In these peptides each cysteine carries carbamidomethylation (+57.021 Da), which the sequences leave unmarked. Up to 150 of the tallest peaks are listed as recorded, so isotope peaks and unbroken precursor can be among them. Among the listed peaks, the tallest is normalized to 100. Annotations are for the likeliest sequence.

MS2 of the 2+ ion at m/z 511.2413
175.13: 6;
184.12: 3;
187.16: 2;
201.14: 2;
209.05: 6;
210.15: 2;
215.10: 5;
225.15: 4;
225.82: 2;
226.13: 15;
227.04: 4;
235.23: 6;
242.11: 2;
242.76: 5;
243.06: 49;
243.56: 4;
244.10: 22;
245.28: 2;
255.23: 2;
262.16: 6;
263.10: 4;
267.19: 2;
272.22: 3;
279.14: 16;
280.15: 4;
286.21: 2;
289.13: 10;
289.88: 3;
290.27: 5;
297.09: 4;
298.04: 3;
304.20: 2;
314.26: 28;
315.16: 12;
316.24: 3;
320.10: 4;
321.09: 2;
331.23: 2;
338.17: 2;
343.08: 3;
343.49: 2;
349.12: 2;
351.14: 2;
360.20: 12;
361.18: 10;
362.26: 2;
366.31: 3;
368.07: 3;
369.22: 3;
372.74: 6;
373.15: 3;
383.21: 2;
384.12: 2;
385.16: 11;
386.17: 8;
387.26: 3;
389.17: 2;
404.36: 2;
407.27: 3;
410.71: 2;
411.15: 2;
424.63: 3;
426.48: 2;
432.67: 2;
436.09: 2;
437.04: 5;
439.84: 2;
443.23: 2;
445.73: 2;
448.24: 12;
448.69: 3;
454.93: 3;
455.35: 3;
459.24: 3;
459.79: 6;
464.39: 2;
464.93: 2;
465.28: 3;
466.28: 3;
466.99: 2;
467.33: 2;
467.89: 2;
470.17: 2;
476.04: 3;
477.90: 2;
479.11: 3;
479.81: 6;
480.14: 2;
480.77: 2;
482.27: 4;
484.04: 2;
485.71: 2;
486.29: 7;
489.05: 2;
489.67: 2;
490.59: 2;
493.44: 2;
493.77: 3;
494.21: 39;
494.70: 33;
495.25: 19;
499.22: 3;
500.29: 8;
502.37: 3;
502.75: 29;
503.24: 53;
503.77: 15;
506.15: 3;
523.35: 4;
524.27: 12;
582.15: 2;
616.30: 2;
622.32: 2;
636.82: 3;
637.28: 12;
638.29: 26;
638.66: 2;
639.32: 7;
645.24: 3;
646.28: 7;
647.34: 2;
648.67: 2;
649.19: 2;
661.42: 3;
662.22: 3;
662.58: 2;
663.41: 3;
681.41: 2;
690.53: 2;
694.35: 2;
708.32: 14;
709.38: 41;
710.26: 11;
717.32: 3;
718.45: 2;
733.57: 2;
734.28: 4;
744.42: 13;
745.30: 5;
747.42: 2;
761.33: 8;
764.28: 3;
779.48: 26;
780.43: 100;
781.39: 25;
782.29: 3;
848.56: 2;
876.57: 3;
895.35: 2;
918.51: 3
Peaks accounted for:
175.13 → y1 +R
289.13 → y2 +N
360.20 → y3 +A
637.28 → y5 +NY
708.32 → y6 +A
779.48 → y7 +A
243.06 → b2 +NQ
314.26 → b3 +A
385.16 → b4 +A
499.22 → b5 +N
225.15 → b2-H2O
226.13 → b2-NH3
297.09 → b3-NH3
645.24 → b6-NH3
215.10 → a2
First choice: NQAANYANR
Probability correct: 0.99
Competing matches: none
Modifications: none
Calculated monoisotopic mass: 1020.4737 Da
Share of listed intensity explained: 19%
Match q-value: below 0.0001
Source protein: Eukaryotic translation initiation factor 3 subunit D (AB1Y20_009702, A0AB34K1L3)
Position in protein: 144-152
Taxon: Prymnesium parvum

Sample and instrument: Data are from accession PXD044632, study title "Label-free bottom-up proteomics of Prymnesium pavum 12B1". Source organism: Prymnesium parvum. Recorded for this sample: strain: 12B1; material: lyophilized cell pellet; extract: tryptic peptides (urea/SDS lysate). Cleavage enzyme: trypsin. How were the spectra acquired? On Orbitrap Fusion, using CID. Fragment tolerance: 0.5 m/z.